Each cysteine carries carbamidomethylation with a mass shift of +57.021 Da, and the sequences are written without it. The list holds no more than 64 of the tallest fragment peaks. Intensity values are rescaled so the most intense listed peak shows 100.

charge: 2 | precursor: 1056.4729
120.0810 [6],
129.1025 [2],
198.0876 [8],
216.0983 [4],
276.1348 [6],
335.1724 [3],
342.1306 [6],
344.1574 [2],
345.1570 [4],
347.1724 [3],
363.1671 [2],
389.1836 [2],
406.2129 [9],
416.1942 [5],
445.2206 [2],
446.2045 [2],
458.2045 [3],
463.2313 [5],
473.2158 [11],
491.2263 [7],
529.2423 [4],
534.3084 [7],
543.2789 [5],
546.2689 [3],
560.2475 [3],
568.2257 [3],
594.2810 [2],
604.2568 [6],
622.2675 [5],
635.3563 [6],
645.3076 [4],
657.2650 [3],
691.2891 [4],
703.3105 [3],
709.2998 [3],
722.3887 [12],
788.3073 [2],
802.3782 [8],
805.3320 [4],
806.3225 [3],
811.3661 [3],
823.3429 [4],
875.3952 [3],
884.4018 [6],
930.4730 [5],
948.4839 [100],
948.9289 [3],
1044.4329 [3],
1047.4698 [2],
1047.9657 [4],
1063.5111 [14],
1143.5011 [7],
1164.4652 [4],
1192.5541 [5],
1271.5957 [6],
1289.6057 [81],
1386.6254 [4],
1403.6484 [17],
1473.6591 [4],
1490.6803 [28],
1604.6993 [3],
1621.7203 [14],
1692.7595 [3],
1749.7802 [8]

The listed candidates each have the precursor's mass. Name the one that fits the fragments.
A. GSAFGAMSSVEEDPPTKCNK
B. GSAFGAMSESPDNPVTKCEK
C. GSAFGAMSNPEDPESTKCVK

Best fit: C
Matched b and y ions stand at 13 for A, 14 for B and 24 for C.

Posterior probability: 99%
Explained peaks: {"948.4839": "y8+", "1289.6057": "y11+", "1490.6803": "y13+", "1403.6484": "y12+", "1063.5111": "y9+", "1621.7203": "y14+", "722.3887": "y6+", "473.2158": "b6-H2O+", "406.2129": "y3+", "1749.7802": "y16+", "198.0876": "b3-H2O+", "534.3084": "y4+", "491.2263": "b6+", "276.1348": "internal AFG", "604.2568": "b7-H2O+", "1271.5957": "y11-H2O+", "120.0810": "imm(F)", "342.1306": "internal PED", "635.3563": "y5+", "622.2675": "b7+", "543.2789": "internal PESTK", "463.2313": "a6+", "1192.5541": "y10+", "930.4730": "y8-H2O+", "645.3076": "y11++", "805.3320": "b9-H2O+", "1164.4652": "b12+", "691.2891": "b8-H2O+", "1386.6254": "y12-NH3+", "823.3429": "b9+", "345.1570": "b4-H2O+", "1047.9657": "p-NH3++", "1473.6591": "y13-NH3+", "216.0983": "b3+", "709.2998": "b8+", "335.1724": "a4+", "1692.7595": "y15+", "703.3105": "internal PESTKC", "875.3952": "y16++", "948.9289": "y17++", "806.3225": "b9-NH3+", "811.3661": "y14++", "568.2257": "internal PEDPE", "347.1724": "internal AFGA", "1604.6993": "y14-NH3+", "1047.4698": "p-H2O++", "389.1836": "y3-NH3+", "363.1671": "b4+", "129.1025": "y1-H2O+"}